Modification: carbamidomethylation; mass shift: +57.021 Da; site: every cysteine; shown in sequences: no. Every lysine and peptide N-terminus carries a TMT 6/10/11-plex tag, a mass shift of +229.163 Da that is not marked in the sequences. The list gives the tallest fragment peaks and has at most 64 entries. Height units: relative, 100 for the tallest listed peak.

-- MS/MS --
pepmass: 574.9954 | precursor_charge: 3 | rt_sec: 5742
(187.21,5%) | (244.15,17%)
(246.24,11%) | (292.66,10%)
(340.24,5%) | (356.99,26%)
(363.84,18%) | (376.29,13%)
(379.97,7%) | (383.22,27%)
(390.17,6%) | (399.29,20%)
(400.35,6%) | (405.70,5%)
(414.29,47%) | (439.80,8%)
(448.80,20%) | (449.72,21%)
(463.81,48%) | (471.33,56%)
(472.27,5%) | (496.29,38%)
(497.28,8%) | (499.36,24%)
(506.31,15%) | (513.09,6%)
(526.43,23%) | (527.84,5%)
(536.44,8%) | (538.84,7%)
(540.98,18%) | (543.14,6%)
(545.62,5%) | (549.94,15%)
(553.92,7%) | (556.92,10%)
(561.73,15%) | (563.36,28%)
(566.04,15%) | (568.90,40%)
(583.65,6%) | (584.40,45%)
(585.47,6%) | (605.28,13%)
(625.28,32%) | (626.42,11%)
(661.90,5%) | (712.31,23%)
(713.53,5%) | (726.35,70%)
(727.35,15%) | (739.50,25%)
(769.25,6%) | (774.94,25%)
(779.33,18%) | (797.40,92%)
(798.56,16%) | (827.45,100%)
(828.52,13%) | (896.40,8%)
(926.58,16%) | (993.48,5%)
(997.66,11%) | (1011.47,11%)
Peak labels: 246.24 = y2+; 383.22 = y3+; 496.29 = y4+; 625.28 = y5+; 726.35 = y6+; 363.84 = y6++; 797.40 = y7+; 399.29 = y7++; 896.40 = y8+; 448.80 = y8++; 1011.47 = y9+; 506.31 = y9++; 471.33 = b3+; 584.40 = b4+; 712.31 = b5+; 827.45 = b6+; 414.29 = b6++; 926.58 = b7+; 463.81 = b7++; 997.66 = b8+; 499.36 = b8++; 549.94 = b9++; 739.50 = b12++; 774.94 = b13++; 390.17 = y7-H2O++; 439.80 = y8-H2O++; 993.48 = y9-H2O+; 540.98 = b9-H2O++; 605.28 = b10-H2O++; 661.90 = b11-H2O++; 568.90 = prec-H2O+++; 472.27 = b3+ M+1; 497.28 = y4+ M+1; 585.47 = b4+ M+1; 626.42 = y5+ M+1; 727.35 = y6+ M+1; 798.56 = y7+ M+1; 828.52 = b6+ M+1
Top candidate: GLALQDVATEIHAR
ID confidence: high, 99%
Not ruled out: -
Chemical formula: C72[13C]4H128N21[15N]O23 | Theoretical neutral mass: 1721.9627 Da | Precursor mass error: +1.0 ppm | Bonds covered: 11 of 13 | Protein's organism: Paratrimastix pyriformis | Observed mass: 1721.964 Da | Residues the ladder does not order: G1-A3

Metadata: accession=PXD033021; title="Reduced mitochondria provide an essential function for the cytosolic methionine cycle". Species sampled: Paratrimastix pyriformis. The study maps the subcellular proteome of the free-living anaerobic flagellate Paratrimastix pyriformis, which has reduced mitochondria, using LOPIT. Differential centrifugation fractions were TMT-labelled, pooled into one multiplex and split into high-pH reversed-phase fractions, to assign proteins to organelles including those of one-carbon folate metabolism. Experimental condition: material: cells; tmt channels: differential centrifugation subcellular fractions (LOPIT). Proteins were subjected to digestion with trypsin. For these measurements the instrument was Orbitrap Fusion and fragmentation was done by CID. The fragment scans are low resolution (about ±0.5 m/z).